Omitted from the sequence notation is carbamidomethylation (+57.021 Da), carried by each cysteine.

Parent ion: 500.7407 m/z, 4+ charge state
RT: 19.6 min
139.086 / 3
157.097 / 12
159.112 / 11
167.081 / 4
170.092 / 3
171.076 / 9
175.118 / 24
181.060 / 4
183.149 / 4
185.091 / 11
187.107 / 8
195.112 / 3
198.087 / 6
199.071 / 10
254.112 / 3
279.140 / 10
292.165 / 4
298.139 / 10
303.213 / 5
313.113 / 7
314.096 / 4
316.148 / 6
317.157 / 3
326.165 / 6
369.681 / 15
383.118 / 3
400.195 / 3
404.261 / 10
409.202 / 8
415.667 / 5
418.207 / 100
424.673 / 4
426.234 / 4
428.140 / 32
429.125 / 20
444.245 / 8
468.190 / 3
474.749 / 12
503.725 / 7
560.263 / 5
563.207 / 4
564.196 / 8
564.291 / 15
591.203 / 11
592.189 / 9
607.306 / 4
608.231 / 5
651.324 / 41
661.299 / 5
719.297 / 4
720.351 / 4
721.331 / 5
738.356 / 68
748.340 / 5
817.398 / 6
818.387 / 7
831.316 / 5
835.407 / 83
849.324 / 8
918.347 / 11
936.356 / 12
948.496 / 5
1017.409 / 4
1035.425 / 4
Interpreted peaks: 418.21 y7++; 835.41 y7; 738.36 y6; 651.32 y5; 428.14 b4-H2O; 175.12 y1; 429.13 b4-NH3; 369.68 y6++; 564.29 y4; 157.10 PS-CO internal; 474.75 y8++; 936.36 b8-NH3; 185.09 PS internal; 591.20 b5-H2O; 159.11 SV-CO internal; 279.14 y7+++; 404.26 y3; 199.07 b2-NH3; 298.14 ESV-H2O internal; 592.19 b5-NH3; 849.32 b7-NH3; 187.11 SV internal; 444.25 KESV internal; 409.20 y7-H2O++; 313.11 b3-H2O; 818.39 y7-NH3; 326.17 y5++; 817.40 y7-H2O; 316.15 ESV internal; 198.09 b2-H2O; 303.21 y2; 948.50 y8; 661.30 PSSCTK internal; 721.33 y6-NH3; 292.17 YK internal; 1035.43 b9-NH3; 424.67 b7-H2O++; 314.10 b3-NH3; 167.08 PS-H2O internal; 719.30 b6-H2O; 468.19 b8-H2O++; 317.16 y5-H2O++
Candidate sequences: {"QSDDYKESVLPSSCTKR": 0.99}
Mods: only the fixed ones
Formula: C82H134N24O32S
Monoisotopic mass: 1998.9317 Da
Matched intensity: 86%
Cleavages seen: 8 of 16

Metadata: Species: Phaeodactylum tricornutum. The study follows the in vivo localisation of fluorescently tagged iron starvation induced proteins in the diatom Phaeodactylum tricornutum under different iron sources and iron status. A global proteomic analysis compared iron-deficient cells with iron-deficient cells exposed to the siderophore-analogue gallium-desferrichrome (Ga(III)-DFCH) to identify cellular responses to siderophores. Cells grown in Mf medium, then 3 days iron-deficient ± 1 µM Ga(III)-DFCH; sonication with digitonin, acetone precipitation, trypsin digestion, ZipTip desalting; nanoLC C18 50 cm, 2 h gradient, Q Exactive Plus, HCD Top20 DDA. Sample details: material: cells. Enzyme: trypsin. MS/MS acquired on Q Exactive Plus.